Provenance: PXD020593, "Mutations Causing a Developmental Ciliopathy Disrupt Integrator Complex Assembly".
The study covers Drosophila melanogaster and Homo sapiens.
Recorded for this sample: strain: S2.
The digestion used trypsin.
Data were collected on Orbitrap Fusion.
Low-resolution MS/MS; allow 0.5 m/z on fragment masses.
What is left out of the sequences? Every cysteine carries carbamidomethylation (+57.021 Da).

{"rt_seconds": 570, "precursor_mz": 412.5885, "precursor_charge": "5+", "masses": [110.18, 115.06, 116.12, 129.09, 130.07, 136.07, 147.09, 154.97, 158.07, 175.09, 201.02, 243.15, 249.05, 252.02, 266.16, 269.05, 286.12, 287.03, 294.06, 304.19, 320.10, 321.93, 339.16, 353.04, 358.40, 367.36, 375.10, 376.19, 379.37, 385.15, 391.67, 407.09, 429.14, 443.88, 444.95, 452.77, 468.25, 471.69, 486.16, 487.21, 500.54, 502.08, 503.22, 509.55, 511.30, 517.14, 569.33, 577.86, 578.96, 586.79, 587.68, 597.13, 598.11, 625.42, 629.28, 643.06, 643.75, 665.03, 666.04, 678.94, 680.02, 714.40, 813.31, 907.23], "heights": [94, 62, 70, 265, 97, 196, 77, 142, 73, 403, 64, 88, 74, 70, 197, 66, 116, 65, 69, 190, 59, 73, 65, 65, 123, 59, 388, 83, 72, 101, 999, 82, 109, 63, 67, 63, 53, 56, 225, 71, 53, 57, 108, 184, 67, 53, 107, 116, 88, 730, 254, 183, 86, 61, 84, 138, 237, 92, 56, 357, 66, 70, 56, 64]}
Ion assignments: 175.09 [y1], 304.19 [y2], 375.10 [y3], 503.22 [y4], 509.55 [y13+++], 266.16 [b2], 471.69 [b7++], 586.79 [b9++], 391.67 [b9+++], 643.75 [b10++], 678.94 [b11++], 714.40 [b12++], 158.07 [y1-NH3], 286.12 [y2-H2O], 486.16 [y4-NH3], 249.05 [b2-NH3], 385.15 [b3-H2O], 517.14 [b4-NH3], 577.86 [b9-H2O++], 110.18 [imm H], 376.19 [y3 isotope], 487.21 [y4-NH3 isotope]
Rank 1: HQHMHDRDDLAAEQAER
How sure: very strong, 99%
Modifications: none
Precursor error: -1.2 ppm
Intensity explained: 56%
Backbone bonds with an ion: 11 of 16
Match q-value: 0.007
From protein: FACT complex subunit spt16 (dre4, Q8IRG6)
Protein positions: 760-776
Measured neutral mass: 2057.906 Da
Order not shown by the fragments: H1-Q2, H3-M4, H5-R7